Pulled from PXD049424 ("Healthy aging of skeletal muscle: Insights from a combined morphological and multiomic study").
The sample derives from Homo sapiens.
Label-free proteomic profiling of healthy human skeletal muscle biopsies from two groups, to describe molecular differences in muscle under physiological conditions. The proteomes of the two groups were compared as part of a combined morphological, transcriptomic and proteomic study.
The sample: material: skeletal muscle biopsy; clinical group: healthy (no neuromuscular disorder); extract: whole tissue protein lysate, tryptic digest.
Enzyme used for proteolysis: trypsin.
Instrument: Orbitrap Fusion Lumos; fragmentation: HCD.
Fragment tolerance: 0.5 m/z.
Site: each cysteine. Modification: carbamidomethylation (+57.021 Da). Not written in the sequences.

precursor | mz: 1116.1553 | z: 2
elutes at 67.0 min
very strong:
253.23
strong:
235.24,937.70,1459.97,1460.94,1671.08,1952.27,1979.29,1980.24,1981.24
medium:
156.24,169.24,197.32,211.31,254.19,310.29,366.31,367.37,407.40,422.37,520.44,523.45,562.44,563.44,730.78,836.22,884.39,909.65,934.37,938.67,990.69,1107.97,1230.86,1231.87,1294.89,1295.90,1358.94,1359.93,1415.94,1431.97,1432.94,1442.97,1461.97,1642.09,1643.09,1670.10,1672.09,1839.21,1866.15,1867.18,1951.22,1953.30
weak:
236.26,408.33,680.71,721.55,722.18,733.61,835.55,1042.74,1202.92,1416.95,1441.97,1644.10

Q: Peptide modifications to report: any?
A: No, none to report.

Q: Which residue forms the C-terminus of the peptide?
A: H, that is, histidine.

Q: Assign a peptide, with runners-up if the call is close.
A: RPIPISTTAPPVQTPLPVIPH
Assignment confidence: secure
Could also be: -

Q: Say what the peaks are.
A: 156.24 [y1+], 235.24 [y2-H2O+], 253.23 [y2+], 366.31 [y3+], 367.37 [b3+], 562.44 [y5+], 563.44 [y5+ 13C], 730.78 [b14++], 909.65 [a9+], 937.70 [b9+], 938.67 [b9+ 13C], 1202.92 [a12+], 1230.86 [b12+], 1231.87 [b12+ 13C], 1294.89 [y12+], 1358.94 [b13+], 1359.93 [b13+ 13C], 1431.97 [a14+], 1441.97 [b14-H2O+], 1442.97 [b14-NH3+], 1459.97 [b14+], 1460.94 [b14+ 13C], 1642.09 [a16+], 1670.10 [b16+], 1671.08 [b16+ 13C], 1866.15 [b18+], 1951.22 [a19+], 1979.29 [b19+]

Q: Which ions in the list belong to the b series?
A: b3, b9, b12, b13, b14, b16, b18 and b19.

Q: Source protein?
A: LIM domain-binding protein 3 (LDB3, O75112), residues 85 to 105.

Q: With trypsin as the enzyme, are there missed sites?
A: Zero missed sites.

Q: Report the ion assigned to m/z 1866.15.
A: Ion b18+ is the peak at m/z 1866.15: the first 18 residues (RPIPISTTAPPVQTPLPV), charge 1+.